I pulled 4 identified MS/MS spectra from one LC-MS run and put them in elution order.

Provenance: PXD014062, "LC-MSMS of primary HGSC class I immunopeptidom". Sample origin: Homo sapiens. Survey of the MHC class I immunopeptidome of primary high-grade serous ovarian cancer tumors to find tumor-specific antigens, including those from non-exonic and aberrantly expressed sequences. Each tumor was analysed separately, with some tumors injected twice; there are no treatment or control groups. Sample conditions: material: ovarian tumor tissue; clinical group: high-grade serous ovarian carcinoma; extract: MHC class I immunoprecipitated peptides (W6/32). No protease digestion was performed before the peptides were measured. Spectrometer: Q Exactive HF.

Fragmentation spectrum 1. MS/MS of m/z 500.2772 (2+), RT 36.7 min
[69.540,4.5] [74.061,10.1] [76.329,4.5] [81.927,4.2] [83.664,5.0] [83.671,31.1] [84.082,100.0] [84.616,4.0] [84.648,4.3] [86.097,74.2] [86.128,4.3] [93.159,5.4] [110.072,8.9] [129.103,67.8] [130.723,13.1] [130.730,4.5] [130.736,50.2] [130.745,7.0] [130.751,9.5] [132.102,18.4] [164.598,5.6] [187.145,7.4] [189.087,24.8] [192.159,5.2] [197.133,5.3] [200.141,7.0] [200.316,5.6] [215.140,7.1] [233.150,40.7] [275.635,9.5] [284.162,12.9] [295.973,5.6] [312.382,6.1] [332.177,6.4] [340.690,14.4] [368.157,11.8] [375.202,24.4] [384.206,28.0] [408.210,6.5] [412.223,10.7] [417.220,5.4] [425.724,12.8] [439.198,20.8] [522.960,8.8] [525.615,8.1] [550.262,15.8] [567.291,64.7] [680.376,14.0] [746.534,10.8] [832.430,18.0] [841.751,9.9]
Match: KATEHLSTL (prob. 90%)
Chemical formula: C43H74N12O15 | Matched intensity: 62% | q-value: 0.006 | Source protein: Apolipoprotein A-I (APOA1, P02647) | Species: Homo sapiens | Order not fixed by the main ion series: K1-A2, T3-H5
Fragment ions: 84.082 imm K-NH3; 86.097 imm L/I; 567.291 b_5; 233.150 y_2; 384.206 b_7^2; 189.087 int(ST); 375.202 b_7-H2O^2; 439.198 int(ATEH); 132.102 y_1; 550.262 b_5-NH3; 340.690 b_6^2; 680.376 b_6; 284.162 b_3-NH3; 425.724 b_8-H2O^2; 368.157 int(TEH); 412.223 b_4-H2O; 74.061 imm T; 275.635 b_5-NH3^2; 110.072 imm H; 215.140 y_2-H2O; 200.141 b_2; 332.177 b_6-NH3^2

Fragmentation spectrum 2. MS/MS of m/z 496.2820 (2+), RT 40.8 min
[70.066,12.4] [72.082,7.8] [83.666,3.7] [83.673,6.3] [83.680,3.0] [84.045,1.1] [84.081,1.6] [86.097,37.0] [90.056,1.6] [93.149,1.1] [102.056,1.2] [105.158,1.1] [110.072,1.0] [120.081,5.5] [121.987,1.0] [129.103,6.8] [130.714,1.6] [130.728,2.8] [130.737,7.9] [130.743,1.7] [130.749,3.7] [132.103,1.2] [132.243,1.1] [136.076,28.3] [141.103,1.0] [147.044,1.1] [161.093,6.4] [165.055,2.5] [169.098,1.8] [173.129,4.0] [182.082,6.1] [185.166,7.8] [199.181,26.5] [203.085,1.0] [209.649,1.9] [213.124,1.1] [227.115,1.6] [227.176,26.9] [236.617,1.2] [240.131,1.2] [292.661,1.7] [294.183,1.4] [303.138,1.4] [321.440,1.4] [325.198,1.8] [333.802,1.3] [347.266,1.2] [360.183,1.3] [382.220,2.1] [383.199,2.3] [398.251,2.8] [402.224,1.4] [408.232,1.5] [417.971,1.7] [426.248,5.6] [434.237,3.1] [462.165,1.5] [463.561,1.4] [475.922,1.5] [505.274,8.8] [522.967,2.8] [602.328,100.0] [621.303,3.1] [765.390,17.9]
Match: ILYPATTGR (prob. 85%) / something unlisted (prob. 15%)
Chemical formula: C45H74N12O13 | Matched intensity: 67% | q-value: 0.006 | Source protein: Peroxiredoxin-6 (PRDX6, P30041) | Species: Homo sapiens | Order not fixed by the main ion series: T6-R9
Fragment ions: 602.328 y_6; 86.097 imm L/I; 136.076 imm Y; 227.176 b_2; 199.181 a_2; 765.390 y_7; 70.066 imm P; 505.274 y_5; 434.237 y_4; 383.199 y_7^2; 169.098 int(PA); 292.661 y_6-H2O^2; 141.103 int(PA-CO)

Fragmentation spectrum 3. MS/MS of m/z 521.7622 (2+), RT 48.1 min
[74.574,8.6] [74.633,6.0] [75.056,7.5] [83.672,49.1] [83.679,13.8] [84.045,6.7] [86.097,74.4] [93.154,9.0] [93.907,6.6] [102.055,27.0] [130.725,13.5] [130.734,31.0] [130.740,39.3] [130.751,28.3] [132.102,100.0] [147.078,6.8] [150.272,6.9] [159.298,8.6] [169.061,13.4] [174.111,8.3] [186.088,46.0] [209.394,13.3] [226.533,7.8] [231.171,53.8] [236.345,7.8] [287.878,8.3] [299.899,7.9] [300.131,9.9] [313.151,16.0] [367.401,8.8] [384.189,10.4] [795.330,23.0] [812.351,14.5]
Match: GQNPTNAEVL (prob. 85%) / something unlisted (prob. 15%)
Chemical formula: C43H71N13O17 | Matched intensity: 57% | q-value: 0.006 | Order not fixed by the main ion series: G1-Q2, P4-E8
Fragment ions: 132.102 y_1; 86.097 imm L/I; 231.171 y_2; 186.088 b_2; 102.055 imm E; 795.330 b_8-NH3; 313.151 int(NPT); 812.351 b_8; 169.061 b_2-NH3; 384.189 int(PTNA); 300.131 b_3; 84.045 imm E-H2O

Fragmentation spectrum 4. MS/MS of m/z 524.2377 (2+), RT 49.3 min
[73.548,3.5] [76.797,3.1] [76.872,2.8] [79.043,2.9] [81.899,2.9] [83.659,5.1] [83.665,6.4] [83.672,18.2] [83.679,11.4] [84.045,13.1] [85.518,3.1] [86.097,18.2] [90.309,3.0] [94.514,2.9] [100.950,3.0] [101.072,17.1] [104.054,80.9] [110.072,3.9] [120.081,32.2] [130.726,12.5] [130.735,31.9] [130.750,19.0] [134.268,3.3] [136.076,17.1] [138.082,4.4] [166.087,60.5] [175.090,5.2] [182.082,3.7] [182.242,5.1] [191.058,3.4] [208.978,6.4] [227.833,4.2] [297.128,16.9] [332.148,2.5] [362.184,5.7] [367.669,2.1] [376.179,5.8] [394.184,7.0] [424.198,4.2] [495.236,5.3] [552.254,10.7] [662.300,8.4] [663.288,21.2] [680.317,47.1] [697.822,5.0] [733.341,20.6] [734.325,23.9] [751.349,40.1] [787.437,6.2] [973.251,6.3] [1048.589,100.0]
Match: QQHSAQAMF (prob. 99%)
Chemical formula: C44H66N14O14S | Matched intensity: 56% | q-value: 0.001 | Source protein: Protein sel-1 homolog 1 (SEL1L, Q9UBV2) | Species: Homo sapiens | Order not fixed by the main ion series: Q1-H3, S4-A5
Fragment ions: 104.054 imm M; 166.087 y_1; 680.317 b_6; 751.349 b_7; 120.081 imm F; 734.325 b_7-NH3; 663.288 b_6-NH3; 733.341 b_7-H2O; 101.072 a_1; 297.128 y_2; 84.045 imm Q-NH3; 552.254 b_5; 662.300 b_6-H2O; 394.184 b_3; 376.179 b_7^2; 424.198 int(QHSA); 110.072 imm H; 332.148 b_6-NH3^2; 367.669 b_7-NH3^2